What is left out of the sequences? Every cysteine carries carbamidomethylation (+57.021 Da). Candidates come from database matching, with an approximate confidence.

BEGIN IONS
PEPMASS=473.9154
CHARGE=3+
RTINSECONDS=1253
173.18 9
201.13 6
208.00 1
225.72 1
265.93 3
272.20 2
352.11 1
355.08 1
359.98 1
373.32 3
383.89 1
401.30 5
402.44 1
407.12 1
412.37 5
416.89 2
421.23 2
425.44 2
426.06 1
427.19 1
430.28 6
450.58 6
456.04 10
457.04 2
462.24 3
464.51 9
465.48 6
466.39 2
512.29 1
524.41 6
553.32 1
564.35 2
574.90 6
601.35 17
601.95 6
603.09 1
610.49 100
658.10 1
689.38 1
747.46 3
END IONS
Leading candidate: SIATGTNPIDM[+15.9949]KR (highly likely, 90%)
Modified residues: oxidation on M11; Chemical formula: C58H102N18O21S; Theoretical neutral mass: 1418.7188 Da; Mass error: +3.9 ppm; Matched intensity: 64%; Bonds covered: 4 of 12; Protein: Chaperonin HSP60, mitochondrial (HSP60, Q37683); Location: 113-125; Species: Trypanosoma brucei; Precursor neutral mass: 1418.724 Da
Peaks accounted for:
524.41,y9++
574.90,y10++
610.49,y11++
201.13,b2
272.20,b3
373.32,b4
430.28,b5
601.35,y11-H2O++
173.18,a2

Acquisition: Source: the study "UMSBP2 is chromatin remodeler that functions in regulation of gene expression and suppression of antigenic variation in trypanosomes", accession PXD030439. Sampled organism(s): Trypanosoma brucei. Experimental condition: material: cell lysate; treatment: affinity pull-down with TbUMSBP2 bait; extract: high-salt eluate, SDS-PAGE gel band, tryptic digest. Cleaved with trypsin. Spectra from LTQ Orbitrap, fragmentation method CID. Expect fragment mass errors of up to 0.5 m/z.